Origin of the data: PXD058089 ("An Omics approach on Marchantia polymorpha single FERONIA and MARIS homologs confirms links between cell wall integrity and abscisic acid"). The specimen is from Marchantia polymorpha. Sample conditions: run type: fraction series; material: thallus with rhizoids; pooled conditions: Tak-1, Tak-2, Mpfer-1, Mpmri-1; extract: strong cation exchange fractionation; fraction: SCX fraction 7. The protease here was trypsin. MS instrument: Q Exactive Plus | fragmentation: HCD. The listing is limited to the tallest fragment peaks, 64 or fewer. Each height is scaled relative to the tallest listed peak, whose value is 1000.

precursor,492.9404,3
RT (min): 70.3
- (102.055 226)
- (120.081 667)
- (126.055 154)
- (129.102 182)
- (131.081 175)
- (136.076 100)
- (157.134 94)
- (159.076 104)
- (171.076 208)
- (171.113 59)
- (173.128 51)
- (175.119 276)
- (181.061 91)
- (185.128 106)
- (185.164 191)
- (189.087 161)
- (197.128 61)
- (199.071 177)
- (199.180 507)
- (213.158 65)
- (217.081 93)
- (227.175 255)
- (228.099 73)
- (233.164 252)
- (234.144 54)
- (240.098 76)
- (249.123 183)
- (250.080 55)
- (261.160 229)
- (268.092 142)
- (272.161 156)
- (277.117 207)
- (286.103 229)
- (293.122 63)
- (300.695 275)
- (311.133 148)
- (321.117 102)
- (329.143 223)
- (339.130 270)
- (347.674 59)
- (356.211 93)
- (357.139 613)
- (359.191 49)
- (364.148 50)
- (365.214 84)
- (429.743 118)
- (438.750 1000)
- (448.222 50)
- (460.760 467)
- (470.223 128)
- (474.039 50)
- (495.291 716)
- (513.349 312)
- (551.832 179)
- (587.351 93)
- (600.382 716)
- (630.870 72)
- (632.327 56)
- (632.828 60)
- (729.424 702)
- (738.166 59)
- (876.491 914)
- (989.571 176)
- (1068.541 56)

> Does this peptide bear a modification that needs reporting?
No, nothing to report.

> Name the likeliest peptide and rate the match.
ESSALIFESPIKR 99%

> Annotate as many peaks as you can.
| m/z | ion |
|---|---|
| 102.055 | a(1) |
| 120.081 | immonium F |
| 131.081 | SA-CO internal |
| 157.134 | AL-CO internal |
| 159.076 | SA internal |
| 175.119 | y(1) |
| 185.128 | AL internal |
| 189.087 | a(2) |
| 199.071 | b(2)-H2O |
| 199.180 | LI-CO internal |
| 217.081 | b(2) |
| 227.175 | LI internal |
| 233.164 | IF-CO internal |
| 249.123 | FE-CO internal |
| 261.160 | IF internal |
| 272.161 | SAL internal |
| 277.117 | FE internal |
| 286.103 | b(3)-H2O |
| 300.695 | y(5)²⁺ |
| 356.211 | y(6)-H2O²⁺ |
| 357.139 | b(4)-H2O |
| 359.191 | SSAL internal |
| 364.148 | FES internal |
| 365.214 | y(6)²⁺ |
| 429.743 | y(7)-H2O²⁺ |
| 438.750 | y(7)²⁺ |
| 470.223 | b(5)-H2O |
| 495.291 | y(8)²⁺ |
| 513.349 | y(4) |
| 551.832 | y(9)²⁺ |
| 587.351 | y(10)²⁺ |
| 600.382 | y(5) |
| 630.870 | y(11)²⁺ |
| 729.424 | y(6) |
| 876.491 | y(7) |
| 989.571 | y(8) |

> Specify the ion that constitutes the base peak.
The ion y(7)²⁺ accounts for m/z 438.750: the last 7 residues (FESPIKR), charge 2+.

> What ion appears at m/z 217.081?
The ion b(2) gives the peak at m/z 217.081; it corresponds to the first 2 residues (ES), charge 1+.